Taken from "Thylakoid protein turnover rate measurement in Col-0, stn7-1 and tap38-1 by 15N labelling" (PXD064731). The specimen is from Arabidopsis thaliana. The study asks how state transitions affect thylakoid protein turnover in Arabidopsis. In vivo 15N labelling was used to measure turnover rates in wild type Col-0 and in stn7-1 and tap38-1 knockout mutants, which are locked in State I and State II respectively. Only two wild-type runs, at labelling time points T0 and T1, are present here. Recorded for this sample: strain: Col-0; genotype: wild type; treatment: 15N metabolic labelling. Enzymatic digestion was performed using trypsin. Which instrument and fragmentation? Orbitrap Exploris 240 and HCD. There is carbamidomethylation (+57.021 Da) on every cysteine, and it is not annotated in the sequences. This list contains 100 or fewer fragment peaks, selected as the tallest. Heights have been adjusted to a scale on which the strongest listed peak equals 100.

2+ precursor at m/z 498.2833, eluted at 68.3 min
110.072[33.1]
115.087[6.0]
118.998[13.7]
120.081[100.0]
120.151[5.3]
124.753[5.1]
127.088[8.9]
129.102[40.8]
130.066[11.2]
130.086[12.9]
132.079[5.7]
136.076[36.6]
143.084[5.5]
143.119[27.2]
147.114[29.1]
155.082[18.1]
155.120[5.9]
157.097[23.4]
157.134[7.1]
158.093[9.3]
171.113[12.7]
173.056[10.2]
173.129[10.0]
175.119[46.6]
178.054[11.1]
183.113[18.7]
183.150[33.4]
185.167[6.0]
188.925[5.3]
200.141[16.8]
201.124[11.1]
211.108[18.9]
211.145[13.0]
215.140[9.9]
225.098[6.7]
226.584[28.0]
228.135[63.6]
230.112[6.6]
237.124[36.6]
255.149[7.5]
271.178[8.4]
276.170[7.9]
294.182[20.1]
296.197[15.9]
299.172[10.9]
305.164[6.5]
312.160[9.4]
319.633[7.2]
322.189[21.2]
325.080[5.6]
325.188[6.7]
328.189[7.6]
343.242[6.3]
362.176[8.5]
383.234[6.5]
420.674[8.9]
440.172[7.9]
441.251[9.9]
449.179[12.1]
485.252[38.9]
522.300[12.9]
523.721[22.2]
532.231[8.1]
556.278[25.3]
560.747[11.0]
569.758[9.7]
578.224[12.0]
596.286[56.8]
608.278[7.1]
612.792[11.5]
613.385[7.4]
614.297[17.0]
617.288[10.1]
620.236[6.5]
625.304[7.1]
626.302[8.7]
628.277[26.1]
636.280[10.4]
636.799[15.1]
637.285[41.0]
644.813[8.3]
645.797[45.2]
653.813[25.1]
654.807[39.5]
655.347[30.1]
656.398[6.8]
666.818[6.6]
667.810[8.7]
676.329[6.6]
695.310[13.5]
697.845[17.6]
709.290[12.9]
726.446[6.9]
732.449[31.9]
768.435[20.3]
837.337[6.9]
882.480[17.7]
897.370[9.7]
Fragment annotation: 120.081 (imm(F)) | 129.102 (y1-H2O) | 130.086 (y1-NH3) | 147.114 (y1) | 200.141 (a2) | 211.108 (b2-NH3) | 228.135 (b2) | 276.170 (y2-H2O) | 294.182 (y2) | 328.189 (int(IVD)) | 441.251 (y3) | 556.278 (y4) | 655.347 (y5) | 768.435 (y6) | 882.480 (y7)
Proposed peptide: LNIVDFFK
How sure: high, 99%
Modified residues: none
Elemental formula: C49H74N10O12
Explained intensity: 26%
Backbone bonds with an ion: 7 of 7
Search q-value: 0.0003
Measured neutral mass: 994.552 Da
Order not shown by the fragments: none